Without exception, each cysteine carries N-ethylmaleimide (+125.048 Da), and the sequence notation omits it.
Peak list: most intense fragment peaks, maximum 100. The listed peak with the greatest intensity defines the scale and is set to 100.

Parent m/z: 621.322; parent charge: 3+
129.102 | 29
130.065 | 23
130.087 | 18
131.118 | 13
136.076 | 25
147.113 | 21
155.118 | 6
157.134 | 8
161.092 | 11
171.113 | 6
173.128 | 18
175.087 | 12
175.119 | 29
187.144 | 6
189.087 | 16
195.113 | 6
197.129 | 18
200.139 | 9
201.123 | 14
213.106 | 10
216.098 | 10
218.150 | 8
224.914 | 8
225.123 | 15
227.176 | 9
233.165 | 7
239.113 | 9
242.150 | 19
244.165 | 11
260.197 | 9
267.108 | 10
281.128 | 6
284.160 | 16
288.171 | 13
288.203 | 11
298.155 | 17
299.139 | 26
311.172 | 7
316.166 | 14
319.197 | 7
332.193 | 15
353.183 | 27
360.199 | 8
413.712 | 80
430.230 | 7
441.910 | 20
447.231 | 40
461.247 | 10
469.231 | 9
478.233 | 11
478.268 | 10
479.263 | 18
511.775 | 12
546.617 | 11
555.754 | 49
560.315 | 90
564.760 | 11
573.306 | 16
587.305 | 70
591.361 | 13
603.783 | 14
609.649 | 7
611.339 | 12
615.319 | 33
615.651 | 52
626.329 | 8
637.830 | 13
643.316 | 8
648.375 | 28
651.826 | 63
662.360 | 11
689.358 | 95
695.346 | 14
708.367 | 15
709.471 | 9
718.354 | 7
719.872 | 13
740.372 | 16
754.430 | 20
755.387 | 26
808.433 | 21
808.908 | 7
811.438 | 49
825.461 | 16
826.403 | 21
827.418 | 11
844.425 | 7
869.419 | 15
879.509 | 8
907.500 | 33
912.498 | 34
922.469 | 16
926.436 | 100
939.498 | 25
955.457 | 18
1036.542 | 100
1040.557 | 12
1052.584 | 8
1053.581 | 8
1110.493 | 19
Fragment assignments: y1 +R at 175.12 | y3 +NA at 360.20 | y4 +S at 447.23 | y5 +L at 560.32 | y6 +E at 689.36 | y7^2+ +H at 413.71 | y8 +E at 955.46 | y8^2+ at 478.23 | y11^2+ +RLV at 662.36 | y12^2+ +D at 719.87 | y13^2+ +A at 755.39 | y14^3+ +Q at 546.62 | b2 +[Gln->pyro-Glu]-QL at 225.12 | b3 +Q at 353.18 | b6 +ADR at 695.35 | b7 +L at 808.43 | b8 +V at 907.50 | b9 +E at 1036.54 | b10^2+ +H at 587.31 | b11^2+ +E at 651.83 | b12^2+ +L at 708.37 | b14^2+ +SN at 808.91 | b15^2+ +A at 844.43 | y8-H2O^2+ at 469.23 | b11-NH3^2+ at 643.32 | a2 at 197.13 | a8 at 879.51 | prec-H2O^3+ at 615.32 | prec-NH3^3+ at 615.65 | internal-LS-CO at 173.13 | internal-LS at 201.12 | internal-EH-CO at 239.11 | internal-LQ at 242.15 | internal-EH at 267.11 | internal-LVEH at 479.26
Suggested sequence: [Gln->pyro-Glu]-QLQADRLVEHELSNAR
Probability correct: 99%
Modifications: cyclisation to pyroglutamate on the N-terminus; Calculated monoisotopic mass: 1860.9442 Da; Explained intensity: 50%; Cleavages seen: 14 of 15; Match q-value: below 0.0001; Protein: Golgi microtubule-associated protein, isoform D (Gmap, A0A4D6K5M0); Location: 210-225; Species: Drosophila melanogaster; Neutral mass: 1860.944 Da; Order not shown by the fragments: Q1-L2

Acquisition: The biological material was derived from Drosophila melanogaster. Experimental condition: strain: S2R+; material: cells; genotype: control knockdown (lacZ dsRNA). Proteolytic enzyme: trypsin. Instrument: Q Exactive Plus, HCD.